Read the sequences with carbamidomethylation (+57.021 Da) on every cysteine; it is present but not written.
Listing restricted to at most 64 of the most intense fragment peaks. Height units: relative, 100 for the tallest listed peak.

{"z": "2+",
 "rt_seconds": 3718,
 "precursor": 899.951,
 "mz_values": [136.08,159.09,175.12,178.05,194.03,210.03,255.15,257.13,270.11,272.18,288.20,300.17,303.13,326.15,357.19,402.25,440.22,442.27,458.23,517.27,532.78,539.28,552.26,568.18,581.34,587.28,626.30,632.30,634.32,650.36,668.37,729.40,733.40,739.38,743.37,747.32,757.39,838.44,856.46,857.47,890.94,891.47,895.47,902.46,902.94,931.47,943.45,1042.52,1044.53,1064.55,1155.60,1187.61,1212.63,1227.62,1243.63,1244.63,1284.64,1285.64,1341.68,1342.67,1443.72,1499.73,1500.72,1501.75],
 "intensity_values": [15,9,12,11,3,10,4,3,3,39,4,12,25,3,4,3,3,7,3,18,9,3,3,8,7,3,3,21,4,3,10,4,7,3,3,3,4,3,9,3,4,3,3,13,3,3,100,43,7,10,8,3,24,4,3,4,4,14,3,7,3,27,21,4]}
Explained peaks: y8 = 943.45 | y9 = 1042.52 | a2 = 272.18 | y14 = 1499.73 | y11 = 1212.63 | y5 = 632.30 | y4 = 517.27 | y1 = 175.12 | b2 = 300.17 | W immonium = 159.09 | b8 = 856.46 | y10 = 1155.60 | b3 = 357.19 | precursor-H2O(2+) = 890.94 | b7 = 757.39 | y2 = 288.20 | a7 = 729.40 | b8-H2O = 838.44 | y6 = 747.32 | y12 = 1341.68 | b5 = 587.28 | y3 = 402.25 | b7-H2O = 739.38 | b6-H2O = 626.30
Matches:
#1 WIGTEGIVPVDN[Deamidated]DNLR: 0.98
PTMs: deamidation on N12 | Calculated mass: 1797.8897 Da | Explained intensity: 58% | Precursor neutral mass: 1797.887 Da | Order not fixed by the main ion series: W1-I2, P9-V10

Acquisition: Sample organism: Synechocystis sp. PCC 6803 substr. GT-S. Sample conditions: treatment: BS3 chemical cross-linking. The digest was prepared with trypsin. MS used: Q Exactive HF.